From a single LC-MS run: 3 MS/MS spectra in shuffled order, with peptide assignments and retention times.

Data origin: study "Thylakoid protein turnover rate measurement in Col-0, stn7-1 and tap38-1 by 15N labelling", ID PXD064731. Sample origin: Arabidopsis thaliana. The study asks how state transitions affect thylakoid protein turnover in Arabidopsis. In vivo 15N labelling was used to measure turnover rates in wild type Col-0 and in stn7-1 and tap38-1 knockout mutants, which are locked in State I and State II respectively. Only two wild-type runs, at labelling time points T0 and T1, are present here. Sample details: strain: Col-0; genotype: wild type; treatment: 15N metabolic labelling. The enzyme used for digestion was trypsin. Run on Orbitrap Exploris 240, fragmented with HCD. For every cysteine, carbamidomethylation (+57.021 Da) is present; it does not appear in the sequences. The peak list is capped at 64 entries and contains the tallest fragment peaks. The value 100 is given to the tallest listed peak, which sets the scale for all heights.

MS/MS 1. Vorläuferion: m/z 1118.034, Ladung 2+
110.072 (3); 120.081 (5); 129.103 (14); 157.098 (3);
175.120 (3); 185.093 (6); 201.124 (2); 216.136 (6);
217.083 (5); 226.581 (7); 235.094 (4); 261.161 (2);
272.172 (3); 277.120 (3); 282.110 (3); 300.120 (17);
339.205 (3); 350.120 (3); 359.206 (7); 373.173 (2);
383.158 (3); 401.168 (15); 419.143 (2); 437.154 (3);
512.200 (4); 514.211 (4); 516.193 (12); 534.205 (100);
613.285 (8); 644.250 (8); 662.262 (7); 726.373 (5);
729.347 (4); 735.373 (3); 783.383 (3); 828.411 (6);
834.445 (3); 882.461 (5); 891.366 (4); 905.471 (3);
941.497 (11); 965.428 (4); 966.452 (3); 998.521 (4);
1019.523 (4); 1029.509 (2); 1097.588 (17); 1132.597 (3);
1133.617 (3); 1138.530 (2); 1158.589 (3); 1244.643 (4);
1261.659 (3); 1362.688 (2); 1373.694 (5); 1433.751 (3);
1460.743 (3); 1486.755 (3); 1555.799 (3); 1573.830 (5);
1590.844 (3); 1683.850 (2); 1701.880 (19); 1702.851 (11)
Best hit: SKPETGEVIGVFESLQPSDTD
Posterior probability: 0.99
Could also be: none
Annotation:
* 534.205 = y5
* 1701.880 = b16
* 300.120 = int(PSD)
* 1097.588 = b11
* 401.168 = int(PSDT)
* 129.103 = int(GV-CO)
* 516.193 = y5-H2O
* 941.497 = b9
* 613.285 = int(PETGEV)
* 644.250 = y6-H2O
* 662.262 = y6
* 828.411 = b8
* 185.093 = int(PS)
* 216.136 = b2
* 217.083 = y2-H2O
* 120.081 = immonium F
* 1573.830 = b15
* 1373.694 = b13
* 729.347 = b7
* 998.521 = b10
* 235.094 = y2
* 1244.643 = b12
* 350.120 = y3
* 282.110 = int(PSD-H2O)
* 157.098 = int(GV)
* 437.154 = y4
* 277.120 = int(FE)
* 339.205 = int(LQP)
* 1460.743 = b14
* 1555.799 = b15-H2O
* 1683.850 = b16-H2O
* 419.143 = y4-H2O
* 201.124 = int(SL)
RT: 64.6 min

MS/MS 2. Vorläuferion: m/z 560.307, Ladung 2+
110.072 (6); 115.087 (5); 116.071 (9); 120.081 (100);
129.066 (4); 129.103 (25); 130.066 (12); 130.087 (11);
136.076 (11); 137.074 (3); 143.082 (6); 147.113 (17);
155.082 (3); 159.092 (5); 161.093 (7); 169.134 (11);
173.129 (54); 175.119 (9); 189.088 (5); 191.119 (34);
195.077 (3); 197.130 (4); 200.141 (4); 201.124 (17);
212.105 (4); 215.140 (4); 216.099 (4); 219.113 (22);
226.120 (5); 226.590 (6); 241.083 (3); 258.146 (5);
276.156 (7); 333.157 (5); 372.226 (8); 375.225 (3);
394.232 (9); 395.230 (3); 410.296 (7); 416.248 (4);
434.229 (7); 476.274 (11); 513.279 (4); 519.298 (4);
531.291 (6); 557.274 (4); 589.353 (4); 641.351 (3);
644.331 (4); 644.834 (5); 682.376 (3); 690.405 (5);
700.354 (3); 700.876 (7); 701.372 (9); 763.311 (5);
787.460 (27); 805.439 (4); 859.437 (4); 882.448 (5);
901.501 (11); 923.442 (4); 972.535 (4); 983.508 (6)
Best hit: FANPTITVEK
Posterior probability: 0.99
Could also be: none
Annotation:
* 120.081 = immonium F
* 173.129 = int(TV-CO)
* 191.119 = a2
* 787.460 = y7
* 129.103 = y1-H2O
* 219.113 = b2
* 147.113 = y1
* 201.124 = int(TV)
* 901.501 = y8
* 476.274 = y4
* 130.087 = y1-NH3
* 394.232 = y7 2+
* 276.156 = y2
* 333.157 = b3
* 690.405 = y6
* 258.146 = y2-H2O
* 197.130 = int(TI-H2O)
* 212.105 = int(NP)
* 589.353 = y5
* 215.140 = int(TI)
* 972.535 = y9
* 641.351 = int(PTITVE)
* 375.225 = y3
RT: 29.4 min

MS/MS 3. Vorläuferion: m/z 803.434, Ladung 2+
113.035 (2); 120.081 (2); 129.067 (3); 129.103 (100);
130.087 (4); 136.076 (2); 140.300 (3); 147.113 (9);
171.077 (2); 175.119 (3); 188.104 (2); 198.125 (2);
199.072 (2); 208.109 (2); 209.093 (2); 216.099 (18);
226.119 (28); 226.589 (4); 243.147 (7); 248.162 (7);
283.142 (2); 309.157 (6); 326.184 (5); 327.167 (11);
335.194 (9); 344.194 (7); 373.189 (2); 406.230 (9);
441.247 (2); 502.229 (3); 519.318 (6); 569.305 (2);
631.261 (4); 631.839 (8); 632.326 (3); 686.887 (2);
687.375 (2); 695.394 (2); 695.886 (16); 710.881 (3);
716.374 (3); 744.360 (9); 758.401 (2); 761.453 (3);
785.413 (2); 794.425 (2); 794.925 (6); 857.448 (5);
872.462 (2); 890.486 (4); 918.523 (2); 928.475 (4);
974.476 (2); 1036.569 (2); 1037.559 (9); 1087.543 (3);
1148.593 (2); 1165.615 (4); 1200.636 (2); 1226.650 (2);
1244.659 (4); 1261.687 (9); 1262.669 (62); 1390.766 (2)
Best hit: TNKPQFQ[+0.9840]EIIASTK
Posterior probability: 0.99
Could also be: none
Annotation:
* 129.103 = y1-H2O
* 1262.669 = y11
* 226.119 = int(PQ)
* 216.099 = b2
* 695.886 = y12 2+
* 327.167 = b3-NH3
* 335.194 = y3
* 147.113 = y1
* 744.360 = int(PQFQ[+0.9840]EI)
* 1037.559 = y9
* 406.230 = y4
* 631.839 = y11 2+
* 243.147 = int(NK)
* 248.162 = y2
* 344.194 = b3
* 794.925 = prec-NH3 2+
* 519.318 = y5
* 326.184 = b3-H2O
* 1244.659 = y11-H2O
* 130.087 = y1-NH3
* 1165.615 = y10
* 890.486 = y8
* 761.453 = y7
* 1087.543 = b9
* 716.374 = b6
* 502.229 = int(PQFQ[+0.9840])
* 1200.636 = b10
* 441.247 = b4
* 373.189 = int(PQF)
* 188.104 = a2
* 794.425 = prec-H2O 2+
* 120.081 = immonium F
* 686.887 = y12-H2O 2+
* 569.305 = b5
* 1390.766 = y12
* 199.072 = b2-NH3
* 687.375 = y12-NH3 2+
* 1148.593 = y10-NH3
* 198.125 = int(PQ-CO)
RT: 32.3 min